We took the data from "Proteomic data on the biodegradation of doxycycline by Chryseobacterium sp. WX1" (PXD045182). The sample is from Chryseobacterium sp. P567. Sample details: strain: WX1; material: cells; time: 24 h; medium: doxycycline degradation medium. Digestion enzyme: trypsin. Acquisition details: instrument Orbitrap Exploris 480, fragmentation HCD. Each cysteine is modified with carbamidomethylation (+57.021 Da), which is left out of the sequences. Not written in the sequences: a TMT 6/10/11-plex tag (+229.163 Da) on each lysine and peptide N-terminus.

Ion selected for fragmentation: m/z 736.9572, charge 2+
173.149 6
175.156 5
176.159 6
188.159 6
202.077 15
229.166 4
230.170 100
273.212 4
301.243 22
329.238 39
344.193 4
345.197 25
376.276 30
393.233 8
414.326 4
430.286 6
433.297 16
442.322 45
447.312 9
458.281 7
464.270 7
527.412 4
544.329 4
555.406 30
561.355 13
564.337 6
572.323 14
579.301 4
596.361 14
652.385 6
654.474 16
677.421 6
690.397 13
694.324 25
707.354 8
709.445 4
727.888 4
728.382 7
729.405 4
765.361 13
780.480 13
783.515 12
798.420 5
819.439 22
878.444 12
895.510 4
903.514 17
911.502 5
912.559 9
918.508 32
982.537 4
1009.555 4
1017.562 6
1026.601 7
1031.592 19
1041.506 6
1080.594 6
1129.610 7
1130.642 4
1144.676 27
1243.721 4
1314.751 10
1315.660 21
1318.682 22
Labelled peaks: y1 +K = 376.276, y2 +A = 447.312, y3 +N = 561.355, y4 +E = 690.397, y5 +E = 819.439, y6 +V = 918.508, y7 +I = 1031.592, y8 +L = 1144.676, b1 +V = 329.238, b2 +L = 442.322, b3 +I = 555.406, b4 +V = 654.474, b5 +E = 783.515, b6 +E = 912.559, b7 +N = 1026.601, y2-NH3 = 430.286, y3-NH3 = 544.329, a1 = 301.243, a2 = 414.326, a3 = 527.412, cleaved tag = 230.170
Assignment: VLIVEENAK
Estimated confidence: 99%
PTMs: only the fixed ones
Formula: C61[13C]8H119N13[15N]2O19
Share of listed intensity explained: 55%
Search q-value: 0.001